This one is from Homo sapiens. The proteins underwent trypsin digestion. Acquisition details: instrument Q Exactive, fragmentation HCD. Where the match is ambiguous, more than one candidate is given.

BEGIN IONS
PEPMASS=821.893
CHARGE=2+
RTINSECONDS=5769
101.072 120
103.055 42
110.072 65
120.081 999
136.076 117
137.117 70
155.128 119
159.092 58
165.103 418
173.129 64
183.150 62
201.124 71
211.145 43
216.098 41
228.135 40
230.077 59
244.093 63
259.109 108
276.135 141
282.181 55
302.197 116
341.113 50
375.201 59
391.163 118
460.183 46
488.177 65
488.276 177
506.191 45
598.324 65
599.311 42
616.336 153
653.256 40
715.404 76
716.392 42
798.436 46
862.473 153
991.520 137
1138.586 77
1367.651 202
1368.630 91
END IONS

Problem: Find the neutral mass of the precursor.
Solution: 1641.771 Da. Working: subtract the proton mass 1.00728 from the m/z, then multiply by 2.

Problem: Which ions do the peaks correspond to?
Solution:
120.081	imm(F)
1367.651	y10
488.276	y3
862.473	y6
616.336	y4
276.135	b2
991.520	y7
101.072	imm(Q)
155.128	y1
391.163	b3
302.197	y2
259.109	b2-NH3
1138.586	y8
715.404	y5
137.117	y1-H2O
488.177	b4-NH3
598.324	y4-H2O
244.093	internal-QD
230.077	internal-DN
375.201	internal-FVQ
159.092	imm(W)
506.191	internal-DNFE
599.311	y4-NH3
216.098	internal-QD-CO
228.135	internal-VQ

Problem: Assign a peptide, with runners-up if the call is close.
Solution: FQDNFEFVQWFK(+8) - 99%

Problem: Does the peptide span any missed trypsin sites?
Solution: None.

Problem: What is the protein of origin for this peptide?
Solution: Microtubule-associated protein RP/EB family member 1 (MAPRE1, Q15691), residues 101 to 112.

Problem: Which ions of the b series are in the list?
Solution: b2 and b3.